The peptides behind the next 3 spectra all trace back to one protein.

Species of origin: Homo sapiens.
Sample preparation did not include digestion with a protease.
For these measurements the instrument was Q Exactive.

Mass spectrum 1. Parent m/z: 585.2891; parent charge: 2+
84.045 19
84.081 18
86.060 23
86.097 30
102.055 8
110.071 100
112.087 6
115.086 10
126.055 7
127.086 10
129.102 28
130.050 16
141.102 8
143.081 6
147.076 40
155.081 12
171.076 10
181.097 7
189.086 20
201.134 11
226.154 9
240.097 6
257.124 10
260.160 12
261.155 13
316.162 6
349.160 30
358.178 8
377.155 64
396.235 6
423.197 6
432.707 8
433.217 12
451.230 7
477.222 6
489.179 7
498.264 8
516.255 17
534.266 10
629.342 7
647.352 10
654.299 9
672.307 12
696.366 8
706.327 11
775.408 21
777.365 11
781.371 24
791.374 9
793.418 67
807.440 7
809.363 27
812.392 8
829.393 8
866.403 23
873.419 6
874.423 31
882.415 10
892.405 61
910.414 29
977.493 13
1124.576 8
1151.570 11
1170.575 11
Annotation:
  147.076 y_1+
  260.160 y_2+
  498.264 y_4+
  696.366 y_6+
  793.418 y_7+
  240.097 b_2+
  377.155 b_3+
  672.307 b_6+
  809.363 b_7+
  910.414 b_8+
  130.050 y_1-NH3+
  775.408 y_7-H2O+
  654.299 b_6-H2O+
  892.405 b_8-H2O+
  84.045 a_1+
  349.160 a_3+
  781.371 a_7+
  882.415 a_8+
  433.217 internal HPPT
  534.266 internal PPTHT
  647.352 internal PPTHTL
  86.097 immonium L/I
  110.071 immonium H
Top hit: [Gln->pyro-Glu]-QQHPPTHTLQ
Confidence in the match: firm, 99%
Other possibilities: none close

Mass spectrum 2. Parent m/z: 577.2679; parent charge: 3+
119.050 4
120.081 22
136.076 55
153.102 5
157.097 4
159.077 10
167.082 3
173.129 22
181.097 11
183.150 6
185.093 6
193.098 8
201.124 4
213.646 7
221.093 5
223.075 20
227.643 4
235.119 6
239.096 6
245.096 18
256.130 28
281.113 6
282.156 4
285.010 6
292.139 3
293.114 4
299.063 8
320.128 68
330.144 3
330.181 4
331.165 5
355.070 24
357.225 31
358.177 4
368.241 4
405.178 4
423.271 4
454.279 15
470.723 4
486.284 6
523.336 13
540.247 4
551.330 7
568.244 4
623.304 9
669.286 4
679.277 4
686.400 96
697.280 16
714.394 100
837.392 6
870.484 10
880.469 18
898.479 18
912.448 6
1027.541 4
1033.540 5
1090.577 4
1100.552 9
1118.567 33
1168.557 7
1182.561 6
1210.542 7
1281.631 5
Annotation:
  223.075 y_2+
  320.128 y_3+
  201.124 b_2+
  357.225 b_3+
  454.279 b_4+
  227.643 b_4++
  551.330 b_5+
  714.394 b_6+
  898.479 b_8+
  1118.567 b_10+
  1281.631 b_11+
  159.077 y_2-CH4SO+
  256.130 y_3-CH4SO+
  880.469 b_8-H2O+
  1100.552 b_10-H2O+
  173.129 a_2+
  523.336 a_5+
  686.400 a_6+
  870.484 a_8+
  1090.577 a_10+
  157.097 internal PS-CO
  167.082 internal PS-H2O
  185.093 internal PS
  193.098 internal YG-CO
  221.093 internal YG
  245.096 internal PM[Oxidation]
  293.114 internal YE
  358.177 internal PPY
  405.178 internal PSYG
  568.244 internal PSYGY
  697.280 internal PSYGYE
  136.076 immonium Y
Top hit: SIRPPYPSYGYEPM[Oxidation]G
Confidence in the match: firm, 99%
Other possibilities: none close

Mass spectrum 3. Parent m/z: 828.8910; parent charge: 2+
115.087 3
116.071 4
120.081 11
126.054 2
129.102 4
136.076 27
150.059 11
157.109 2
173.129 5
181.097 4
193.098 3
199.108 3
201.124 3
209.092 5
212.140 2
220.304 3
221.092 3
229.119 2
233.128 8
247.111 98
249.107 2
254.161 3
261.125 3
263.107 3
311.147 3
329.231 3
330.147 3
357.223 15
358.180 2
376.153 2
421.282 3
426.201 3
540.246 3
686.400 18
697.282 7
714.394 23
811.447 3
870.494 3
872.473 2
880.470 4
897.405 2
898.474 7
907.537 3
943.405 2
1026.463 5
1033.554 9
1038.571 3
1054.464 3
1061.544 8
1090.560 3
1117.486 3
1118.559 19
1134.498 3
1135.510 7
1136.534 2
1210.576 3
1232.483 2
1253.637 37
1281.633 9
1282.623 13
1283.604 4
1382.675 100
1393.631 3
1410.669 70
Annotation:
  150.059 y_1+
  247.111 y_2+
  376.153 y_3+
  201.124 b_2+
  357.223 b_3+
  714.394 b_6+
  811.447 b_7+
  898.474 b_8+
  1061.544 b_9+
  1118.559 b_10+
  1281.633 b_11+
  1410.669 b_12+
  880.470 b_8-H2O+
  1393.631 b_12-NH3+
  173.129 a_2+
  329.231 a_3+
  686.400 a_6+
  1033.554 a_9+
  1253.637 a_11+
  1382.675 a_12+
  193.098 internal YG-CO
  221.092 internal YG
  233.128 internal PY-CO
  254.161 internal RP
  261.125 internal PY
  697.282 internal PSYGYE
  136.076 immonium Y
Top hit: SIRPPYPSYGYEPM
Confidence in the match: firm, 99%
Other possibilities: none close

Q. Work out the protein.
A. Amelogenin, X isoform (AMELX, Q99217).

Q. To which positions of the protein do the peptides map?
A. SIRPPYPSYGYEPM (44-57), SIRPPYPSYGYEPMG (44-58), QQHPPTHTLQ (71-80).

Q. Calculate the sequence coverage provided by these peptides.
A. The coverage comes to 25 of 191 residues, or 13%.